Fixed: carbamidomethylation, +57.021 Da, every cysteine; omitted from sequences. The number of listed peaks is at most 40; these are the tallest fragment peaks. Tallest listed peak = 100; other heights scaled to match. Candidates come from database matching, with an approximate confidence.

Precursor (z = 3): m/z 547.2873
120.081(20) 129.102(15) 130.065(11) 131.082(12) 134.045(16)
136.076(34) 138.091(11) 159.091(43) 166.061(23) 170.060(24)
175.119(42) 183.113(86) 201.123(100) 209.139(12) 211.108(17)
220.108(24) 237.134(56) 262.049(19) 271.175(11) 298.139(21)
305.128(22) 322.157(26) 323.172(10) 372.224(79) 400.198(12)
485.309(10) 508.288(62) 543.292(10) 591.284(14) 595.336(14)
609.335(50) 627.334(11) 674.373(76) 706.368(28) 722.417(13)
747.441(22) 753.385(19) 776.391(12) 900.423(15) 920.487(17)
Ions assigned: 136.076 = imm Y, 175.119 = y1, 201.123 = a2, 211.108 = b2-H2O, 271.175 = y2-NH3, 298.139 = b3-H2O, 508.288 = y4, 595.336 = y10-CH4SO^2+, 609.335 = y5, 627.334 = y10^2+, 674.373 = y12-CH4SO^2+, 706.368 = y12^2+, 722.417 = y6, 753.385 = b7-H2O, 900.423 = b8-H2O, 920.487 = y8-CH4SO
Potential peptides:
1. EVSALRDM[+15.9949]LTGYLR 90%
PTMs: oxidation on M8
Formula: C70H118N20O23S
Calculated monoisotopic mass: 1638.8399 Da
Error: +0.1 ppm
Cleavages seen: 6 of 13
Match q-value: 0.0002
Protein: Uncharacterized protein (RRG08_017887, A0AAE0XQD7)
Organism: Elysia crispata
Precursor neutral mass: 1638.840 Da

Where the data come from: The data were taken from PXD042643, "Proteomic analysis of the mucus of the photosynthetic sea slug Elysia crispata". This sample is of Elysia crispata origin. Experimental condition: material: mucus; time: adult. enzyme=trypsin. Spectra were acquired by HCD fragmentation; the instrument was Q Exactive.